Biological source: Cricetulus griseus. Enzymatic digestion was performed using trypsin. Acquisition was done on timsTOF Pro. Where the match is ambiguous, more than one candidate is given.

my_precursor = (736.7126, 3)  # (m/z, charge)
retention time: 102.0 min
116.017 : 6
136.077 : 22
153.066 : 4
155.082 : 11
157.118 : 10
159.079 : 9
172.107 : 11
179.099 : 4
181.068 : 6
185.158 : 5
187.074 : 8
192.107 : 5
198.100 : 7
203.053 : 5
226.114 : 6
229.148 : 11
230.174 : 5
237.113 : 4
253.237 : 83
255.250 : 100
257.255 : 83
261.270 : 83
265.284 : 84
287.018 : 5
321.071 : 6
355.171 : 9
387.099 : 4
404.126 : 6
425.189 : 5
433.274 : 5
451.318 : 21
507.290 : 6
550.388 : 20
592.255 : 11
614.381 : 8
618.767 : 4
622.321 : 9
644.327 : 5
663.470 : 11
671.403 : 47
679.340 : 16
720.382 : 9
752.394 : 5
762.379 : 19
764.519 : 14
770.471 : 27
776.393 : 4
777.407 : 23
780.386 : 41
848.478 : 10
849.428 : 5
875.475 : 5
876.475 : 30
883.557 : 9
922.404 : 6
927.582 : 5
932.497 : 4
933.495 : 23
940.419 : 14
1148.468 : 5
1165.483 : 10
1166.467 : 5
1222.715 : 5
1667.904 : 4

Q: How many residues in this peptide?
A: It contains 15 residues.

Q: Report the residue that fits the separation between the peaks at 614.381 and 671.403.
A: With a residue mass of 57.021, glycine (G) matches the gap of 57.022.

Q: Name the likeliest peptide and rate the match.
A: (tmtpro)-MADGTC(cam)QDAAIVGYK(tmtpro) - confident

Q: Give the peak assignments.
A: immonium Y at 136.08; y1+ at 451.32; b2+ at 507.29; y2+ at 614.38; b3+ at 622.32; y3+ at 671.40; b4+ at 679.34; a5+ at 752.39; b5-H2O+ at 762.38; y4+ at 770.47; b5+ at 780.39; y5+ at 883.56; b6-H2O+ at 922.40; b6+ at 940.42; b8-H2O+ at 1165.48; b8-NH3+ at 1166.47